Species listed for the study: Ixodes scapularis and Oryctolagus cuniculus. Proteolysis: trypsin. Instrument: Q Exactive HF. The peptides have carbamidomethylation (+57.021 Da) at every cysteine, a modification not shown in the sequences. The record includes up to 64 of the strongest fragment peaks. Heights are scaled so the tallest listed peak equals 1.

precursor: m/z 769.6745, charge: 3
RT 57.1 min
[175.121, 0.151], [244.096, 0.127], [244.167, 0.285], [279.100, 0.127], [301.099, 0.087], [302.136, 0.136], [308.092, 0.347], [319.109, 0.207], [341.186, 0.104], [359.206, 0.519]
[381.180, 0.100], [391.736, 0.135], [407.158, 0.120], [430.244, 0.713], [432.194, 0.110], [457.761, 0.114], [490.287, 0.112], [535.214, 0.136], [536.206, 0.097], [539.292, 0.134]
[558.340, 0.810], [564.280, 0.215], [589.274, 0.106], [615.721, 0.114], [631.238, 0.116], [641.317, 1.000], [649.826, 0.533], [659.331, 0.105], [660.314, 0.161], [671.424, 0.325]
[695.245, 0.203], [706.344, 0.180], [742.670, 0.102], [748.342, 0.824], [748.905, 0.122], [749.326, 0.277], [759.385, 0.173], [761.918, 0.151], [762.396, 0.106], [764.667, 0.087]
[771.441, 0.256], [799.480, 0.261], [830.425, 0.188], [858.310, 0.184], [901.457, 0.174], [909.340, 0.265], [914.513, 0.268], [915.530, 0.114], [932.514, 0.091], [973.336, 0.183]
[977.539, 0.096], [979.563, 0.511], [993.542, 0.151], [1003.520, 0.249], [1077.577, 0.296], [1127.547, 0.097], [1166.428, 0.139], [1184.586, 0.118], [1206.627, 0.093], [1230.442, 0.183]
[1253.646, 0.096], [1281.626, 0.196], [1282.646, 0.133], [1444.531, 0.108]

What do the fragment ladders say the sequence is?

The precursor sits at m/z 769.6745 with charge 3+, so the neutral mass is 2306.002 Da.

y ladder as read from the C-terminus, with water plus a proton (19.018) as the base:
y1 175.121: +156.103 = R
y3 359.206: +184.085 = tentatively P + S, order unknown
y4 430.244: +71.038 = A
y5 558.340: +128.096 = K
y6 671.424: +113.084 = L/I
y7 799.480: +128.056 = Q
y8 914.513: +115.033 = D
y9 1077.577: +163.064 = Y
y10 1206.627: +129.050 = E
Final y -> MH+: 1100.38 = a gap, left open

b series read N-terminus first; origin at a proton (1.007):
b? 535.214: +534.207 = a gap, left open
b? 695.245: +160.031 = C(+57.02)
b? 858.310: +163.065 = Y
b? 973.336: +115.026 = D
b? 1230.442: +257.106 = tentatively A + W, or E + Q, order unknown

Given the precursor mass, the b ion at 973.336 and the y ion at 1206.627 break bonds that are 128.05 apart: Q

Together the steps give [534.207 Da]CYDQEYDQLKA[184.085 Da]R, with each open stretch written as its mass. Each L may be isoleucine.

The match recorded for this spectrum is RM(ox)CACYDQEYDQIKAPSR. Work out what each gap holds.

534.207 Da is RM(ox)C(cam)A, whose residues add up to 534.204.
184.085 Da is PS, whose residues add up to 184.085.
The peptide's calculated mass is 2305.988 Da.

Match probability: 0.99
Peak labels:
* 748.342 = p-CH4SO^3+
* 558.340 = y5
* 430.244 = y4
* 359.206 = y3
* 671.424 = y6
* 1077.577 = y9
* 914.513 = y8
* 909.340 = b7-CH4SO
* 799.480 = y7
* 695.245 = b5
* 858.310 = b6
* 973.336 = b7
* 1230.442 = b9
* 175.121 = y1
* 535.214 = b4
* 391.736 = y7-NH3^2+
* 539.292 = y9^2+
* 407.158 = int(YDQ)
* 457.761 = y8^2+
* 615.721 = b9^2+
* 1444.531 = b11-CH4SO
* 659.331 = y11-NH3^2+
* 1206.627 = y10